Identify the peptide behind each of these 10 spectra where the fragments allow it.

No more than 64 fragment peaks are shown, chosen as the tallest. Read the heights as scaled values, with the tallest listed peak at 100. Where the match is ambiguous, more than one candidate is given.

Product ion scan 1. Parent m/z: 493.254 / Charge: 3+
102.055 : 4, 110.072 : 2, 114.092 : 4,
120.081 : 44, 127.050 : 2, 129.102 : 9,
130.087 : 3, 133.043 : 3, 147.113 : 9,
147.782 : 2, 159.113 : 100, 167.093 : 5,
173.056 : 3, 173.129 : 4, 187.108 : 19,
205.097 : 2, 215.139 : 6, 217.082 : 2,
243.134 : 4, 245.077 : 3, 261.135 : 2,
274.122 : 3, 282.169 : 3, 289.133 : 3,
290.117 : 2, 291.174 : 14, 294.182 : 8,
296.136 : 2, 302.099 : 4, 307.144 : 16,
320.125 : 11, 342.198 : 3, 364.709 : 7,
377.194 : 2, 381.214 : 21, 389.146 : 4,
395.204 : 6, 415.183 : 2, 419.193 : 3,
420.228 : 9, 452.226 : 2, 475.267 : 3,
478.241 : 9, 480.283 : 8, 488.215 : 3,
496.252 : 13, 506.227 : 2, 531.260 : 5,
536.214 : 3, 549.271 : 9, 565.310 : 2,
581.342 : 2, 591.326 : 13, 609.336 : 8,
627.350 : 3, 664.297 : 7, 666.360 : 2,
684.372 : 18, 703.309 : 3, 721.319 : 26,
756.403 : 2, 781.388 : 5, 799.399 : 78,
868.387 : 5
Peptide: [+42.0106]-FKSSSVDGFVSFK isolated at M+1
Certainty: 99%
Other candidates: none
Observed mass: 1476.740 Da (M+1 peak) | Residues whose order the peaks leave open: F1-V6
Annotation:
102.055 : 4 [n/a], 110.072 : 2 [n/a], 114.092 : 4 [n/a],
120.081 : 44 [imm. F], 127.050 : 2 [n/a], 129.102 : 9 [y1-H2O],
130.087 : 3 [y1-NH3], 133.043 : 3 [n/a], 147.113 : 9 [y1],
147.782 : 2 [n/a], 159.113 : 100 [n/a], 167.093 : 5 [n/a],
173.056 : 3 [n/a], 173.129 : 4 [n/a], 187.108 : 19 [n/a],
205.097 : 2 [n/a], 215.139 : 6 [n/a], 217.082 : 2 [n/a],
243.134 : 4 [n/a], 245.077 : 3 [n/a], 261.135 : 2 [n/a],
274.122 : 3 [n/a], 282.169 : 3 [n/a], 289.133 : 3 [n/a],
290.117 : 2 [n/a], 291.174 : 14 [n/a], 294.182 : 8 [y2],
296.136 : 2 [n/a], 302.099 : 4 [n/a], 307.144 : 16 [n/a],
320.125 : 11 [int. DGF], 342.198 : 3 [n/a], 364.709 : 7 [n/a],
377.194 : 2 [n/a], 381.214 : 21 [y3], 389.146 : 4 [n/a],
395.204 : 6 [n/a], 415.183 : 2 [n/a], 419.193 : 3 [int. VDGF],
420.228 : 9 [n/a], 452.226 : 2 [n/a], 475.267 : 3 [n/a],
478.241 : 9 [n/a], 480.283 : 8 [y4], 488.215 : 3 [n/a],
496.252 : 13 [n/a], 506.227 : 2 [n/a], 531.260 : 5 [n/a],
536.214 : 3 [n/a], 549.271 : 9 [n/a], 565.310 : 2 [n/a],
581.342 : 2 [n/a], 591.326 : 13 [n/a], 609.336 : 8 [y5-H2O],
627.350 : 3 [y5], 664.297 : 7 [n/a], 666.360 : 2 [y6-H2O],
684.372 : 18 [y6], 703.309 : 3 [n/a], 721.319 : 26 [n/a],
756.403 : 2 [n/a], 781.388 : 5 [y7-H2O], 799.399 : 78 [y7],
868.387 : 5 [n/a]

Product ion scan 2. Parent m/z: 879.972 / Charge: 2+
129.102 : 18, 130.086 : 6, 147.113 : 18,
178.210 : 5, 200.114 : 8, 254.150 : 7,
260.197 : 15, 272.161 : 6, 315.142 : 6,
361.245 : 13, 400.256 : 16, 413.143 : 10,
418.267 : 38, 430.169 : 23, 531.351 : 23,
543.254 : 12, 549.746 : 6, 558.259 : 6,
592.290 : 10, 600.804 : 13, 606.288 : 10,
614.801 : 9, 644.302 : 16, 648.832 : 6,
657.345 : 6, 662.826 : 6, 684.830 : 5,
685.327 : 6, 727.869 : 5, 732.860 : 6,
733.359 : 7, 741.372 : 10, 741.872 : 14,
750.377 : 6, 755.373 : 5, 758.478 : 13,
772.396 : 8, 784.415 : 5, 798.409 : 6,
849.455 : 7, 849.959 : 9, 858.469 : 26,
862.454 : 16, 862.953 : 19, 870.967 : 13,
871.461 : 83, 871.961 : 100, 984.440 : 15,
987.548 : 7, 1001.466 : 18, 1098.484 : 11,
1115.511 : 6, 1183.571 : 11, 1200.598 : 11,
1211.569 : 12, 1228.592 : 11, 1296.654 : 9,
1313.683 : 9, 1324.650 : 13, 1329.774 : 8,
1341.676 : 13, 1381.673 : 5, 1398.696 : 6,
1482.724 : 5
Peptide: [+42.0106]-R[+0.9840]DDLTKNDNIIGTIK
Certainty: 85%
Other candidates: [+42.0106]-RDDLTKN[+0.9840]DNIIGTIK, probability 5%
The site of the modification is ambiguous.
Observed mass: 1757.929 Da | Residues whose order the peaks leave open: R1-D2, N7-D8
Annotation (first sequence):
129.102 : 18 [y1-H2O], 130.086 : 6 [y1-NH3], 147.113 : 18 [y1],
178.210 : 5 [n/a], 200.114 : 8 [n/a], 254.150 : 7 [int. IGT-H2O],
260.197 : 15 [y2], 272.161 : 6 [int. IGT], 315.142 : 6 [b2],
361.245 : 13 [y3], 400.256 : 16 [y4-H2O], 413.143 : 10 [b3-NH3],
418.267 : 38 [y4], 430.169 : 23 [b3], 531.351 : 23 [y5],
543.254 : 12 [b4], 549.746 : 6 [b9-NH3^2], 558.259 : 6 [b9^2],
592.290 : 10 [n/a], 600.804 : 13 [n/a], 606.288 : 10 [b10-NH3^2],
614.801 : 9 [b10^2], 644.302 : 16 [b5], 648.832 : 6 [n/a],
657.345 : 6 [n/a], 662.826 : 6 [b11-NH3^2], 684.830 : 5 [n/a],
685.327 : 6 [n/a], 727.869 : 5 [n/a], 732.860 : 6 [n/a],
733.359 : 7 [n/a], 741.372 : 10 [b13-H2O^2], 741.872 : 14 [b13-NH3^2],
750.377 : 6 [b13^2], 755.373 : 5 [b6-NH3], 758.478 : 13 [y7],
772.396 : 8 [b6], 784.415 : 5 [n/a], 798.409 : 6 [b14-NH3^2],
849.455 : 7 [n/a], 849.959 : 9 [n/a], 858.469 : 26 [n/a],
862.454 : 16 [n/a], 862.953 : 19 [n/a], 870.967 : 13 [p-H2O^2],
871.461 : 83 [p-NH3^2], 871.961 : 100 [p-NH3^2 M+1], 984.440 : 15 [b8-NH3],
987.548 : 7 [y9], 1001.466 : 18 [b8], 1098.484 : 11 [b9-NH3],
1115.511 : 6 [b9], 1183.571 : 11 [n/a], 1200.598 : 11 [a10],
1211.569 : 12 [b10-NH3], 1228.592 : 11 [b10], 1296.654 : 9 [n/a],
1313.683 : 9 [a11], 1324.650 : 13 [b11-NH3], 1329.774 : 8 [y12],
1341.676 : 13 [b11], 1381.673 : 5 [b12-NH3], 1398.696 : 6 [b12],
1482.724 : 5 [b13-NH3]

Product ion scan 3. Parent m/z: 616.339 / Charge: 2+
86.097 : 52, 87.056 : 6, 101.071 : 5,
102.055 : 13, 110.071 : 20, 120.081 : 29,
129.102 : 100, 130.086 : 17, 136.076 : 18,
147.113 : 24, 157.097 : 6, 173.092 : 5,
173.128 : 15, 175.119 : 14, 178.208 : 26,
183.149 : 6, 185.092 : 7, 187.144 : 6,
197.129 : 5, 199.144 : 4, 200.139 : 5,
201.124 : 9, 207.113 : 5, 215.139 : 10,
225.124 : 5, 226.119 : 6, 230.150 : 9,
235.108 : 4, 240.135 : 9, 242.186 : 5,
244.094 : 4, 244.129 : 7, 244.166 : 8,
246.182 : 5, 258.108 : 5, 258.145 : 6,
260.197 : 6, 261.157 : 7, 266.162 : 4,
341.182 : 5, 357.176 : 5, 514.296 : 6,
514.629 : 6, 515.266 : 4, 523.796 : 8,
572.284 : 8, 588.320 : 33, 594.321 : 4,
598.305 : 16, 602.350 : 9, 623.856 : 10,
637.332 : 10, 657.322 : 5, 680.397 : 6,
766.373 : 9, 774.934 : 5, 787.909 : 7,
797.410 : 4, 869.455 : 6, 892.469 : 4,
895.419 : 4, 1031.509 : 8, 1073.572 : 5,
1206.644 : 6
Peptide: no peptide assigned
Observed mass: 1230.663 Da

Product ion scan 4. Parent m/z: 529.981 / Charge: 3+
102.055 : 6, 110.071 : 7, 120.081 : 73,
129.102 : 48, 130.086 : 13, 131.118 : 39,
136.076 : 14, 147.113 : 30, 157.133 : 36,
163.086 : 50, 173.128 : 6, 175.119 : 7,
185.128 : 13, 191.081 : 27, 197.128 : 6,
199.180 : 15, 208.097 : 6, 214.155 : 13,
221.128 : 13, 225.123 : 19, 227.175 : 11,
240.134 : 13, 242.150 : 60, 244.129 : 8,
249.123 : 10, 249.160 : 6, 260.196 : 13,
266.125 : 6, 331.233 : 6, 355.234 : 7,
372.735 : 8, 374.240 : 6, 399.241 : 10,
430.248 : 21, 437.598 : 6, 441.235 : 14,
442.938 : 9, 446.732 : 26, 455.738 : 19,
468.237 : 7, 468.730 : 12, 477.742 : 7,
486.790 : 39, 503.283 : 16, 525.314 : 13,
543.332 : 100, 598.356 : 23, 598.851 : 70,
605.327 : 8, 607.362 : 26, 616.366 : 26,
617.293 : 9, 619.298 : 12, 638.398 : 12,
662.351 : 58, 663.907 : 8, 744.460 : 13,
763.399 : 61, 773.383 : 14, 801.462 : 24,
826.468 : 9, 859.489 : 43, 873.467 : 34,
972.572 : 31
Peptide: [+42.0106]-IVKFSKNILENLK
Certainty: 90%
Other candidates: none
Observed mass: 1586.921 Da | Residues whose order the peaks leave open: I1-N7
Annotation:
102.055 : 6 [imm. E], 110.071 : 7 [n/a], 120.081 : 73 [imm. F],
129.102 : 48 [y1-H2O], 130.086 : 13 [y1-NH3], 131.118 : 39 [n/a],
136.076 : 14 [n/a], 147.113 : 30 [y1], 157.133 : 36 [n/a],
163.086 : 50 [n/a], 173.128 : 6 [n/a], 175.119 : 7 [n/a],
185.128 : 13 [n/a], 191.081 : 27 [n/a], 197.128 : 6 [n/a],
199.180 : 15 [n/a], 208.097 : 6 [n/a], 214.155 : 13 [n/a],
221.128 : 13 [n/a], 225.123 : 19 [n/a], 227.175 : 11 [a2],
240.134 : 13 [n/a], 242.150 : 60 [n/a], 244.129 : 8 [n/a],
249.123 : 10 [n/a], 249.160 : 6 [n/a], 260.196 : 13 [y2],
266.125 : 6 [n/a], 331.233 : 6 [n/a], 355.234 : 7 [n/a],
372.735 : 8 [n/a], 374.240 : 6 [y3], 399.241 : 10 [n/a],
430.248 : 21 [b7^2], 437.598 : 6 [n/a], 441.235 : 14 [n/a],
442.938 : 9 [n/a], 446.732 : 26 [n/a], 455.738 : 19 [n/a],
468.237 : 7 [n/a], 468.730 : 12 [n/a], 477.742 : 7 [n/a],
486.790 : 39 [b8^2], 503.283 : 16 [y4], 525.314 : 13 [n/a],
543.332 : 100 [b9^2], 598.356 : 23 [y5-H2O], 598.851 : 70 [b10-H2O^2],
605.327 : 8 [n/a], 607.362 : 26 [n/a], 616.366 : 26 [y5],
617.293 : 9 [n/a], 619.298 : 12 [n/a], 638.398 : 12 [n/a],
662.351 : 58 [n/a], 663.907 : 8 [n/a], 744.460 : 13 [n/a],
763.399 : 61 [n/a], 773.383 : 14 [n/a], 801.462 : 24 [n/a],
826.468 : 9 [y7-NH3], 859.489 : 43 [b7], 873.467 : 34 [n/a],
972.572 : 31 [b8]

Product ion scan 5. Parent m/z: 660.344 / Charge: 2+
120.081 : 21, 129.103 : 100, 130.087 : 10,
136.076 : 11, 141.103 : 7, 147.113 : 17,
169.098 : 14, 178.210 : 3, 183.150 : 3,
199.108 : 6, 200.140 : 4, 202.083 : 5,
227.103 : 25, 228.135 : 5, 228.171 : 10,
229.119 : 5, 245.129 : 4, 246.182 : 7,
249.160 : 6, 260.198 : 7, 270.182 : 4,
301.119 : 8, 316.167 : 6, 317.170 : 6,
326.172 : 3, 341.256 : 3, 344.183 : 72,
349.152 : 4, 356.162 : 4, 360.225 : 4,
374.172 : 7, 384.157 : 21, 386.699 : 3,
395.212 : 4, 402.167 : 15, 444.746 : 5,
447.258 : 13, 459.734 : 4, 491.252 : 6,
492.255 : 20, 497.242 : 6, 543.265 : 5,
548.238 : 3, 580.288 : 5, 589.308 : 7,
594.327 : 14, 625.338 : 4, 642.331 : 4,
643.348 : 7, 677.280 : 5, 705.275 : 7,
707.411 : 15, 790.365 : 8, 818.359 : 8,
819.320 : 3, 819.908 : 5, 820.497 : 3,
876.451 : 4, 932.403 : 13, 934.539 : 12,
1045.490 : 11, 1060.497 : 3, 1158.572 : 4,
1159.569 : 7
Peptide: unknown
Observed mass: 1318.673 Da

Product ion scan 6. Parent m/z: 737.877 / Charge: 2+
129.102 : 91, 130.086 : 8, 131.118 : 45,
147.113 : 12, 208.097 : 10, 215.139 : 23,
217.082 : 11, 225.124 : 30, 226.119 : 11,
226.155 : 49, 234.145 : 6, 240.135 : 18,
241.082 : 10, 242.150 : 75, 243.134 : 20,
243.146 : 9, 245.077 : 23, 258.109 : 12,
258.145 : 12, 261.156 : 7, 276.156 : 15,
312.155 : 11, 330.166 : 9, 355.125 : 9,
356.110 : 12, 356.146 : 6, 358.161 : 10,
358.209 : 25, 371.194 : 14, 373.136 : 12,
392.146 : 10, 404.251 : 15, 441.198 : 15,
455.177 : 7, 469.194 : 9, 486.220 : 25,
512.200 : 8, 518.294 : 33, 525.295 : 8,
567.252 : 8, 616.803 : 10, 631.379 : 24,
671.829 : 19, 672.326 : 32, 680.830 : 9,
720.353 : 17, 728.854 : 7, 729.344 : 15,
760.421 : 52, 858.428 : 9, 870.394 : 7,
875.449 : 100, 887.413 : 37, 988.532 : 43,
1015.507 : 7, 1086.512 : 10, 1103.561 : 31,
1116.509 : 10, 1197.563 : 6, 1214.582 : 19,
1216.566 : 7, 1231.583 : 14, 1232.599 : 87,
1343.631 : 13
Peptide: IQEDIN[+0.9840]EINKEK isolated at M+1
Certainty: 99%
Other candidates: none
Observed mass: 1473.739 Da (M+1 peak) | Residues whose order the peaks leave open: none
Annotation:
129.102 : 91 [y1-H2O], 130.086 : 8 [y1-NH3], 131.118 : 45 [n/a],
147.113 : 12 [y1], 208.097 : 10 [n/a], 215.139 : 23 [int. EI-CO],
217.082 : 11 [int. ED-CO], 225.124 : 30 [b2-NH3], 226.119 : 11 [n/a],
226.155 : 49 [n/a], 234.145 : 6 [n/a], 240.135 : 18 [n/a],
241.082 : 10 [n/a], 242.150 : 75 [b2], 243.134 : 20 [int. EI],
243.146 : 9 [int. NK], 245.077 : 23 [int. ED], 258.109 : 12 [int. QE],
258.145 : 12 [y2-H2O], 261.156 : 7 [n/a], 276.156 : 15 [y2],
312.155 : 11 [n/a], 330.166 : 9 [n/a], 355.125 : 9 [int. QED-H2O],
356.110 : 12 [n/a], 356.146 : 6 [n/a], 358.161 : 10 [int. EDI],
358.209 : 25 [n/a], 371.194 : 14 [b3], 373.136 : 12 [int. QED],
392.146 : 10 [n/a], 404.251 : 15 [y3], 441.198 : 15 [n/a],
455.177 : 7 [n/a], 469.194 : 9 [b4-NH3], 486.220 : 25 [b4],
512.200 : 8 [n/a], 518.294 : 33 [y4], 525.295 : 8 [n/a],
567.252 : 8 [n/a], 616.803 : 10 [y10^2], 631.379 : 24 [y5],
671.829 : 19 [y11-H2O^2], 672.326 : 32 [y11-NH3^2], 680.830 : 9 [y11^2],
720.353 : 17 [n/a], 728.854 : 7 [n/a], 729.344 : 15 [n/a],
760.421 : 52 [y6], 858.428 : 9 [y7-NH3], 870.394 : 7 [n/a],
875.449 : 100 [y7], 887.413 : 37 [n/a], 988.532 : 43 [y8],
1015.507 : 7 [n/a], 1086.512 : 10 [n/a], 1103.561 : 31 [y9],
1116.509 : 10 [n/a], 1197.563 : 6 [n/a], 1214.582 : 19 [y10-H2O],
1216.566 : 7 [n/a], 1231.583 : 14 [n/a], 1232.599 : 87 [y10],
1343.631 : 13 [y11-NH3]

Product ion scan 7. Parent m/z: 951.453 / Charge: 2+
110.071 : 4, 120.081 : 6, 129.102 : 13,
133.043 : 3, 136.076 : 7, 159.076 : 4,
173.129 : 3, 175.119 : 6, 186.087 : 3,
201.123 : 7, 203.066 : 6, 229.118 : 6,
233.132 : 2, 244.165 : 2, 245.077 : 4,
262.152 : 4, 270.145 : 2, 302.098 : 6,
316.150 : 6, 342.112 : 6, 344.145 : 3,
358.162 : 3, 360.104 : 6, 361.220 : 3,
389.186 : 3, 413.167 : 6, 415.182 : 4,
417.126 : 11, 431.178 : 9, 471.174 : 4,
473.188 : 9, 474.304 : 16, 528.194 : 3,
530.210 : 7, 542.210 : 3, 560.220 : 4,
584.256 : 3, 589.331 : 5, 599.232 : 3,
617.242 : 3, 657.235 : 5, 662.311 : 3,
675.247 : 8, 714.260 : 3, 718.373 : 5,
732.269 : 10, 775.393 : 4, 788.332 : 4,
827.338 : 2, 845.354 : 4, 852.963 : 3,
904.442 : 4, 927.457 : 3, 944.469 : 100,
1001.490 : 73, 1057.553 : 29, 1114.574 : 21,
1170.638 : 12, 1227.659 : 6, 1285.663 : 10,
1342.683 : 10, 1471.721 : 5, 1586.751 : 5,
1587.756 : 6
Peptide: IDEDSN[+0.9840]IILRRY[+79.9663]ASR
Certainty: 85%
Other candidates: none
Observed mass: 1900.891 Da | Residues whose order the peaks leave open: I1-D2, L9-A13
Annotation:
110.071 : 4 [n/a], 120.081 : 6 [n/a], 129.102 : 13 [n/a],
133.043 : 3 [n/a], 136.076 : 7 [imm. Y], 159.076 : 4 [n/a],
173.129 : 3 [n/a], 175.119 : 6 [y1], 186.087 : 3 [n/a],
201.123 : 7 [a2], 203.066 : 6 [n/a], 229.118 : 6 [b2],
233.132 : 2 [n/a], 244.165 : 2 [n/a], 245.077 : 4 [n/a],
262.152 : 4 [y2], 270.145 : 2 [n/a], 302.098 : 6 [n/a],
316.150 : 6 [int. SN[+0.9840]I], 342.112 : 6 [n/a], 344.145 : 3 [n/a],
358.162 : 3 [b3], 360.104 : 6 [int. DED], 361.220 : 3 [n/a],
389.186 : 3 [n/a], 413.167 : 6 [n/a], 415.182 : 4 [n/a],
417.126 : 11 [n/a], 431.178 : 9 [int. DSN[+0.9840]I], 471.174 : 4 [int. RY[+79.9663]A],
473.188 : 9 [b4], 474.304 : 16 [n/a], 528.194 : 3 [n/a],
530.210 : 7 [n/a], 542.210 : 3 [b5-H2O], 560.220 : 4 [b5],
584.256 : 3 [n/a], 589.331 : 5 [n/a], 599.232 : 3 [n/a],
617.242 : 3 [n/a], 657.235 : 5 [b6-H2O], 662.311 : 3 [n/a],
675.247 : 8 [b6], 714.260 : 3 [n/a], 718.373 : 5 [n/a],
732.269 : 10 [n/a], 775.393 : 4 [n/a], 788.332 : 4 [b7],
827.338 : 2 [n/a], 845.354 : 4 [n/a], 852.963 : 3 [n/a],
904.442 : 4 [n/a], 927.457 : 3 [n/a], 944.469 : 100 [n/a],
1001.490 : 73 [y7], 1057.553 : 29 [n/a], 1114.574 : 21 [y8],
1170.638 : 12 [n/a], 1227.659 : 6 [y9], 1285.663 : 10 [n/a],
1342.683 : 10 [y10], 1471.721 : 5 [n/a], 1586.751 : 5 [n/a],
1587.756 : 6 [n/a]

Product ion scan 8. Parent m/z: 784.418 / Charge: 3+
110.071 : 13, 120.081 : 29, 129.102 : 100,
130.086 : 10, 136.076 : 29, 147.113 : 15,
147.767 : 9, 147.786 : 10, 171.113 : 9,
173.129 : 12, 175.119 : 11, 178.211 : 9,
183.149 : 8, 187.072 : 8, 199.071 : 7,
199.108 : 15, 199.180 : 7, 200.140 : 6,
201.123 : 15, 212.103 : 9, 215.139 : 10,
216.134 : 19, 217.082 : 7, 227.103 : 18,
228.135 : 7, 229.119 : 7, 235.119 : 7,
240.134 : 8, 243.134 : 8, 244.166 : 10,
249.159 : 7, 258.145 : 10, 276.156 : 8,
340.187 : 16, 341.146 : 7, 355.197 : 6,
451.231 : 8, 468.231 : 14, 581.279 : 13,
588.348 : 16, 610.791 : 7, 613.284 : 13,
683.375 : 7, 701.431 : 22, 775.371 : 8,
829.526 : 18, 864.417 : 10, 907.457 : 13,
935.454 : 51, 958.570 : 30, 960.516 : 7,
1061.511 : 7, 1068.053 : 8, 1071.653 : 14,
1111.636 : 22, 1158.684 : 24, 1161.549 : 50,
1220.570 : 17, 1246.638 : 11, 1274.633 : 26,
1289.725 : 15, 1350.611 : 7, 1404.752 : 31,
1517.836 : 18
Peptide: SKSESSNLLDMSIEKLNLSVR isolated at M+1
Certainty: 90%
Other candidates: none
Observed mass: 2350.232 Da (M+1 peak) | Residues whose order the peaks leave open: S1-K2, S3-L8, N17-V20
Annotation:
110.071 : 13 [n/a], 120.081 : 29 [n/a], 129.102 : 100 [n/a],
130.086 : 10 [n/a], 136.076 : 29 [n/a], 147.113 : 15 [n/a],
147.767 : 9 [n/a], 147.786 : 10 [n/a], 171.113 : 9 [n/a],
173.129 : 12 [n/a], 175.119 : 11 [y1], 178.211 : 9 [n/a],
183.149 : 8 [n/a], 187.072 : 8 [n/a], 199.071 : 7 [n/a],
199.108 : 15 [b2-NH3], 199.180 : 7 [n/a], 200.140 : 6 [n/a],
201.123 : 15 [n/a], 212.103 : 9 [n/a], 215.139 : 10 [n/a],
216.134 : 19 [b2], 217.082 : 7 [n/a], 227.103 : 18 [n/a],
228.135 : 7 [n/a], 229.119 : 7 [n/a], 235.119 : 7 [n/a],
240.134 : 8 [n/a], 243.134 : 8 [n/a], 244.166 : 10 [n/a],
249.159 : 7 [n/a], 258.145 : 10 [n/a], 276.156 : 8 [n/a],
340.187 : 16 [n/a], 341.146 : 7 [n/a], 355.197 : 6 [n/a],
451.231 : 8 [n/a], 468.231 : 14 [n/a], 581.279 : 13 [n/a],
588.348 : 16 [y5], 610.791 : 7 [n/a], 613.284 : 13 [n/a],
683.375 : 7 [n/a], 701.431 : 22 [y6], 775.371 : 8 [n/a],
829.526 : 18 [y7], 864.417 : 10 [n/a], 907.457 : 13 [n/a],
935.454 : 51 [n/a], 958.570 : 30 [y8], 960.516 : 7 [n/a],
1061.511 : 7 [b10], 1068.053 : 8 [y19^2], 1071.653 : 14 [y9],
1111.636 : 22 [n/a], 1158.684 : 24 [y10], 1161.549 : 50 [n/a],
1220.570 : 17 [n/a], 1246.638 : 11 [n/a], 1274.633 : 26 [n/a],
1289.725 : 15 [y11], 1350.611 : 7 [n/a], 1404.752 : 31 [y12],
1517.836 : 18 [y13]

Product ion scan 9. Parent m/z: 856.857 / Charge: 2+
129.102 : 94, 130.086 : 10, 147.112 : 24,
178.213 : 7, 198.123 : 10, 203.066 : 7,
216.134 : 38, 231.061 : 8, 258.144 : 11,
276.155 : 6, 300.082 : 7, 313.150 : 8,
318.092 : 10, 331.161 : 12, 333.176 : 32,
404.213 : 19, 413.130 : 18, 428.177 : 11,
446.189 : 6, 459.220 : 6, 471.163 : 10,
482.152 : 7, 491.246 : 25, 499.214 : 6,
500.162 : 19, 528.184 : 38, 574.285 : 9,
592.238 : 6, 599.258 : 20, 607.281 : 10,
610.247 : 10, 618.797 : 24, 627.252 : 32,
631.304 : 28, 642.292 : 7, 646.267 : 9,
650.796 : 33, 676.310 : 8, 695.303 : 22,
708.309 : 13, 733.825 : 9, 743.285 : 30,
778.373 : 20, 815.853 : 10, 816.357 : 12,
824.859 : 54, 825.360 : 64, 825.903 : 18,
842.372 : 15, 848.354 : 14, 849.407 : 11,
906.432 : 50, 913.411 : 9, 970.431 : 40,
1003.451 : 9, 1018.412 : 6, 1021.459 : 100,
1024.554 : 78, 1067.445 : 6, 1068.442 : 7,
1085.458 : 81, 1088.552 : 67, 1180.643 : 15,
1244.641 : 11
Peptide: [-17.0265]-QAN[+0.9840]DSKN[+0.9840]GAFGM[+15.9949]SAGEK
Certainty: 80%
Other candidates: [-17.0265]-Q[+0.9840]ANDSKN[+0.9840]GAFGM[+15.9949]SAGEK, probability 20%
The site of the modification is ambiguous.
Observed mass: 1711.699 Da
Annotation (first sequence):
129.102 : 94 [y1-H2O], 130.086 : 10 [y1-NH3], 147.112 : 24 [y1],
178.213 : 7 [n/a], 198.123 : 10 [n/a], 203.066 : 7 [n/a],
216.134 : 38 [n/a], 231.061 : 8 [n/a], 258.144 : 11 [y2-H2O],
276.155 : 6 [y2], 300.082 : 7 [int. N[+0.9840]DS-H2O], 313.150 : 8 [int. DSK-H2O],
318.092 : 10 [int. N[+0.9840]DS], 331.161 : 12 [int. DSK], 333.176 : 32 [y3],
404.213 : 19 [y4], 413.130 : 18 [b4], 428.177 : 11 [n/a],
446.189 : 6 [int. N[+0.9840]DSK], 459.220 : 6 [n/a], 471.163 : 10 [n/a],
482.152 : 7 [b5-H2O], 491.246 : 25 [y5], 499.214 : 6 [n/a],
500.162 : 19 [b5], 528.184 : 38 [n/a], 574.285 : 9 [y6-CH4SO],
592.238 : 6 [n/a], 599.258 : 20 [n/a], 607.281 : 10 [y12^2],
610.247 : 10 [b6-H2O], 618.797 : 24 [y13-CH4SO^2], 627.252 : 32 [n/a],
631.304 : 28 [y7-CH4SO], 642.292 : 7 [n/a], 646.267 : 9 [n/a],
650.796 : 33 [y13^2], 676.310 : 8 [y14-CH4SO^2], 695.303 : 22 [y7],
708.309 : 13 [y14^2], 733.825 : 9 [n/a], 743.285 : 30 [b7],
778.373 : 20 [y8-CH4SO], 815.853 : 10 [n/a], 816.357 : 12 [n/a],
824.859 : 54 [p-CH4SO^2], 825.360 : 64 [p-CH4SO^2 M+1], 825.903 : 18 [n/a],
842.372 : 15 [y8], 848.354 : 14 [n/a], 849.407 : 11 [y9-CH4SO],
906.432 : 50 [y10-CH4SO], 913.411 : 9 [y9], 970.431 : 40 [y10],
1003.451 : 9 [n/a], 1018.412 : 6 [b10], 1021.459 : 100 [y11-CH4SO],
1024.554 : 78 [n/a], 1067.445 : 6 [y11-H2O], 1068.442 : 7 [y11-H2O M+1],
1085.458 : 81 [y11], 1088.552 : 67 [n/a], 1180.643 : 15 [n/a],
1244.641 : 11 [n/a]

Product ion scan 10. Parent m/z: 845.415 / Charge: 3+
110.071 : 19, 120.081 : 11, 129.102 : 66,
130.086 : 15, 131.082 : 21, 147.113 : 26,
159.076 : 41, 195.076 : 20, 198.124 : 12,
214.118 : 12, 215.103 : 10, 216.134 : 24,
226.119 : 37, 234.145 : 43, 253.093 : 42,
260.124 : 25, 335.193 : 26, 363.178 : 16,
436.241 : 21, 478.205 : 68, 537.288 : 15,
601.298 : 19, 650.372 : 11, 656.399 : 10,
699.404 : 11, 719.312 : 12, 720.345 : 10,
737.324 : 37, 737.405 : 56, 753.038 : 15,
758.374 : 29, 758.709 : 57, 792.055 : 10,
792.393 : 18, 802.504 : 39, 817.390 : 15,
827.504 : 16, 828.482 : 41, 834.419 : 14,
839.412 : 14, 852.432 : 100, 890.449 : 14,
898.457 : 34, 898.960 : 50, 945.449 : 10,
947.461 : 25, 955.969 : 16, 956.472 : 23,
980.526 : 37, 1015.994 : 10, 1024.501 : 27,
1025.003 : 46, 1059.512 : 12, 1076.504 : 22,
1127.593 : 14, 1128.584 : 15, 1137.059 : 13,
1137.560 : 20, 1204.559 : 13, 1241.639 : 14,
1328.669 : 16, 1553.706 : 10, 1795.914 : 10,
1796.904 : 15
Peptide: SATPQHDPIEQSNFKN[+0.9840]SLTTTSK isolated at M+2
Certainty: 99%
Other candidates: none
Observed mass: 2533.223 Da (M+2 peak) | Residues whose order the peaks leave open: S1-A2, P4-Q5, P8-I9
Annotation:
110.071 : 19 [imm. H], 120.081 : 11 [imm. F], 129.102 : 66 [y1-H2O],
130.086 : 15 [y1-NH3], 131.082 : 21 [a2], 147.113 : 26 [y1],
159.076 : 41 [b2], 195.076 : 20 [n/a], 198.124 : 12 [int. PQ-CO],
214.118 : 12 [n/a], 215.103 : 10 [n/a], 216.134 : 24 [y2-H2O],
226.119 : 37 [int. PQ], 234.145 : 43 [y2], 253.093 : 42 [int. HD],
260.124 : 25 [b3], 335.193 : 26 [y3], 363.178 : 16 [int. PQH],
436.241 : 21 [y4], 478.205 : 68 [int. PQHD], 537.288 : 15 [y5],
601.298 : 19 [n/a], 650.372 : 11 [y6], 656.399 : 10 [n/a],
699.404 : 11 [n/a], 719.312 : 12 [b7-H2O], 720.345 : 10 [n/a],
737.324 : 37 [b7], 737.405 : 56 [y7], 753.038 : 15 [n/a],
758.374 : 29 [y20^3], 758.709 : 57 [y20^3 M+1], 792.055 : 10 [y21^3],
792.393 : 18 [y21^3 M+1], 802.504 : 39 [n/a], 817.390 : 15 [n/a],
827.504 : 16 [n/a], 828.482 : 41 [n/a], 834.419 : 14 [y8-H2O],
839.412 : 14 [n/a], 852.432 : 100 [y8], 890.449 : 14 [n/a],
898.457 : 34 [y16^2], 898.960 : 50 [y16^2 M+1], 945.449 : 10 [n/a],
947.461 : 25 [b9], 955.969 : 16 [y17^2], 956.472 : 23 [y17^2 M+1],
980.526 : 37 [y9], 1015.994 : 10 [y18-NH3^2], 1024.501 : 27 [y18^2],
1025.003 : 46 [y18^2 M+1], 1059.512 : 12 [n/a], 1076.504 : 22 [b10],
1127.593 : 14 [y10], 1128.584 : 15 [y10 M+1], 1137.059 : 13 [y20^2],
1137.560 : 20 [y20^2 M+1], 1204.559 : 13 [b11], 1241.639 : 14 [y11],
1328.669 : 16 [y12], 1553.706 : 10 [n/a], 1795.914 : 10 [y16],
1796.904 : 15 [y16 M+1]

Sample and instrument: The sample was sourced from Borreliella burgdorferi. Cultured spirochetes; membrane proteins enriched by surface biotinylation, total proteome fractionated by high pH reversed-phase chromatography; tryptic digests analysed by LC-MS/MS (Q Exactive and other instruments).